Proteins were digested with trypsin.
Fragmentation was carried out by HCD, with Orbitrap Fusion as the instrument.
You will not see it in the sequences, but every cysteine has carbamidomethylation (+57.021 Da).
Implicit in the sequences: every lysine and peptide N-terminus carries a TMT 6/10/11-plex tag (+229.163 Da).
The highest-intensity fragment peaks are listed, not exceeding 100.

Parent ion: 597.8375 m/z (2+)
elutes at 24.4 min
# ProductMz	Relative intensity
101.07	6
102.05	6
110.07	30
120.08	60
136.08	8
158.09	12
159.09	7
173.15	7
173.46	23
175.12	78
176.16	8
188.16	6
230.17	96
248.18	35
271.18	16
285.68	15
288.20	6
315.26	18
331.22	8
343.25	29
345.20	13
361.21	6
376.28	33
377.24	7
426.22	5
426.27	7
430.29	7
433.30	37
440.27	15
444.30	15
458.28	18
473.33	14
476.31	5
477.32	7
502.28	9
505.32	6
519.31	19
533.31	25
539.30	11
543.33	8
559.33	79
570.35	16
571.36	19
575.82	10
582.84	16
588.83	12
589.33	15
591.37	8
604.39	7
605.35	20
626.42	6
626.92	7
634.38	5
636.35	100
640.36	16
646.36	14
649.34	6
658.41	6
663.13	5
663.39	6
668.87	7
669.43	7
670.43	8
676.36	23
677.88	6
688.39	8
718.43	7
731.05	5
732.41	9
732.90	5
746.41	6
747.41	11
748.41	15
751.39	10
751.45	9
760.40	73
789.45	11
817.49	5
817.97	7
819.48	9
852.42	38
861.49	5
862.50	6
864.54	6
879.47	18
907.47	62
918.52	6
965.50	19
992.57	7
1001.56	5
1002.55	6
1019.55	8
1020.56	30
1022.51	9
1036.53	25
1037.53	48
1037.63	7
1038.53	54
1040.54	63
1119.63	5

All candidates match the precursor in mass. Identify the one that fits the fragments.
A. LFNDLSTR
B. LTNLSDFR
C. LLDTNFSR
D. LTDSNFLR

D
Matches among the b and y ions: 4 for A, 6 for B, 5 for C and 11 for D.

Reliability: 99%
Fragment matches: 120.08 -> Imm-F, 158.09 -> y1-NH3, 175.12 -> y1, 230.17 -> tag ion, 271.18 -> y2-NH3, 288.20 -> y2, 315.26 -> a1, 343.25 -> b1, 444.30 -> b2, 559.33 -> b3, 588.83 -> precursor-H2O++, 589.33 -> precursor-H2O++ 13C, 636.35 -> y5, 646.36 -> b4, 732.41 -> a5, 760.40 -> b5, 852.42 -> y7, 879.47 -> a6, 907.47 -> b6, 992.57 -> a7, 1002.55 -> b7-H2O, 1020.56 -> b7